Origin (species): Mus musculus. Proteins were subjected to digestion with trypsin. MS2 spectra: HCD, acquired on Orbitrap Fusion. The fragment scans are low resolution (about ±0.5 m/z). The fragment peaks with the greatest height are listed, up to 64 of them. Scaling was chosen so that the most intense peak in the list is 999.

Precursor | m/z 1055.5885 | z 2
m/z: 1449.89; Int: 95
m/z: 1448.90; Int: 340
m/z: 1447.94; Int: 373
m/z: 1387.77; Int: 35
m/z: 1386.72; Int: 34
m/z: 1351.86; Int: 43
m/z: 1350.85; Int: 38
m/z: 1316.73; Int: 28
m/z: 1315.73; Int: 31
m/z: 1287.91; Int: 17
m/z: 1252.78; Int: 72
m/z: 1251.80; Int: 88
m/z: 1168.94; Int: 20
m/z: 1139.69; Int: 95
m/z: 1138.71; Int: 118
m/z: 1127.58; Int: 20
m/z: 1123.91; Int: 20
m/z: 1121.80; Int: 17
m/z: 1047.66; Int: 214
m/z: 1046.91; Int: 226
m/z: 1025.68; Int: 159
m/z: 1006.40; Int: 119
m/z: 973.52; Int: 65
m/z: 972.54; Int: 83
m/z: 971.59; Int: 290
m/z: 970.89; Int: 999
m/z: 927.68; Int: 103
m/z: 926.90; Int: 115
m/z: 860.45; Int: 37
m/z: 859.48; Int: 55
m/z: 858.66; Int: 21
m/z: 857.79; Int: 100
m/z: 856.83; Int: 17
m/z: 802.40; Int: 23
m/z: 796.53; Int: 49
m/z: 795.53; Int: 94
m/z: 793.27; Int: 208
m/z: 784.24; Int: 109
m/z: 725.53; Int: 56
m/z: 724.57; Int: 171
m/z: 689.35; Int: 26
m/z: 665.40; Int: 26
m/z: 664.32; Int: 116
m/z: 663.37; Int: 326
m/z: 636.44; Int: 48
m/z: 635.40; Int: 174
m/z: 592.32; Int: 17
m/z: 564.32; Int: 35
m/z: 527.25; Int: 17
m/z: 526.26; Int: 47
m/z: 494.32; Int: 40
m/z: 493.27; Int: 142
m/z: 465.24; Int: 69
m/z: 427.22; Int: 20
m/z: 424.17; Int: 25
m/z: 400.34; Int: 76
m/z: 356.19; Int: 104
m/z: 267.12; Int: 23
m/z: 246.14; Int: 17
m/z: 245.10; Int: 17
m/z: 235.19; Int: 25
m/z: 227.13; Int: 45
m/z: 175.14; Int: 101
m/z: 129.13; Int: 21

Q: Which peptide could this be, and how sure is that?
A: VAPEEHPVLLTEAPLNPKR [very strong, 99%]

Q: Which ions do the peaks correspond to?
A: y1 at 175.14, y3 at 400.34, b5 at 526.26, b5 isotope at 527.25, a6 at 635.40, b6 at 663.37, b6 isotope at 664.32, y6 at 724.57, y6 isotope at 725.53, y14-H2O++ at 784.24, y14++ at 793.27, y7 at 795.53, y7 isotope at 796.53, y15++ at 857.79, b8 at 859.48, b8 isotope at 860.45, y17++ at 970.89, y18++ at 1006.40, y9 at 1025.68, prec-H2O++ at 1046.91, y10 at 1138.71, y10 isotope at 1139.69, y11 at 1251.80, y11 isotope at 1252.78, b12 at 1315.73, b12 isotope at 1316.73, y12 at 1350.85, b13 at 1386.72, b13 isotope at 1387.77, y13 at 1447.94, y13 isotope at 1448.90

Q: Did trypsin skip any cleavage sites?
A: The count is 1, after K18.